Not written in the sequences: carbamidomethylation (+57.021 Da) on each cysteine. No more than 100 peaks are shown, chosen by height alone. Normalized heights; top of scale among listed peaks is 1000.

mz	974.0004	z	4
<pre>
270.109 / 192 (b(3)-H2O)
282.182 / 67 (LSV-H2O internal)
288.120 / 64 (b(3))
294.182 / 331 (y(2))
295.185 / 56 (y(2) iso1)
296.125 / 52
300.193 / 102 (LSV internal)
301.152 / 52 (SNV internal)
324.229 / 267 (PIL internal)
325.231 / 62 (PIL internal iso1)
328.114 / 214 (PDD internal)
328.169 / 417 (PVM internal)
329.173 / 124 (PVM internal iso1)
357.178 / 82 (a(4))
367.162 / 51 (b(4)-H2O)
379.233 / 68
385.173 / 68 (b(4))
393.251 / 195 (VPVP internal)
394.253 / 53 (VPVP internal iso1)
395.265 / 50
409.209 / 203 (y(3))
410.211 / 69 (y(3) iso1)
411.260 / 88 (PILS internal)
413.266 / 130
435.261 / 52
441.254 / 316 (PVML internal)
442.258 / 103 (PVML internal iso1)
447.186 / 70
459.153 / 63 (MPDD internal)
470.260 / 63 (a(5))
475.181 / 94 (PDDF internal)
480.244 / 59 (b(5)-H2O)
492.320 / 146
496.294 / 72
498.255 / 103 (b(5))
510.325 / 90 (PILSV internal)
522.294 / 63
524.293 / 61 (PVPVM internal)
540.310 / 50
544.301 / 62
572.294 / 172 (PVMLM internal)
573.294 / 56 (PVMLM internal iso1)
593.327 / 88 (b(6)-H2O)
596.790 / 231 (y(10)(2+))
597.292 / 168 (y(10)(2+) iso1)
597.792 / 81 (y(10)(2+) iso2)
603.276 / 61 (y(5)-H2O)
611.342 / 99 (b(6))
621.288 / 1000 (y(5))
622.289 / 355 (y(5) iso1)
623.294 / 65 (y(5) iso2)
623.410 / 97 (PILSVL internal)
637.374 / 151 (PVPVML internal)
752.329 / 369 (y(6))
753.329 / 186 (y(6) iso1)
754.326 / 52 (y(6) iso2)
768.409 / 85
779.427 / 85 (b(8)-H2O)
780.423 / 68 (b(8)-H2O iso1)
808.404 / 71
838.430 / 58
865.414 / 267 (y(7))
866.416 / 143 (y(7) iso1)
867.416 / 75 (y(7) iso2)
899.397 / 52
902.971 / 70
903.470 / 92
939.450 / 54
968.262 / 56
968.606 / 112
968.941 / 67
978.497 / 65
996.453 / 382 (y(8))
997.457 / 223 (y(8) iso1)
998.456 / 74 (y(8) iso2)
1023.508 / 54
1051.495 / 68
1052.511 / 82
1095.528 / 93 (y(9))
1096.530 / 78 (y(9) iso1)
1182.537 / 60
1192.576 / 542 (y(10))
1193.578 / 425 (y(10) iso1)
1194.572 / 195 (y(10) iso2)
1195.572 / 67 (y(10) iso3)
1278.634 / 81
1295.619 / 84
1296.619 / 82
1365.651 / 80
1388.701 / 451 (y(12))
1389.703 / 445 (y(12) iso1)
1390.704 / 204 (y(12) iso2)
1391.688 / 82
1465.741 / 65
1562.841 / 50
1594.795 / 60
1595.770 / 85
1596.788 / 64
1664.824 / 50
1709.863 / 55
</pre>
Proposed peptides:
1. ASEPILSVLMWGVNHTINELSNVPVPVMLMPDDFK: high
PTMs: none; Chemical formula: C176H278N42O51S3; Intensity explained: 80%; Cleavages seen: 13 of 34; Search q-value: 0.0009; Taxon: Felis catus; Order not fixed by the main ion series: A1-E3, S7-V23, P24-V25, P31-D32, F34-K35

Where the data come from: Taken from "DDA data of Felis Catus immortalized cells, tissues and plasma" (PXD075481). The sample was sourced from Felis catus. Sample details: material: brain tissue; health: healthy. Enzyme: trypsin. For these measurements the instrument was Q Exactive HF and fragmentation was done by HCD.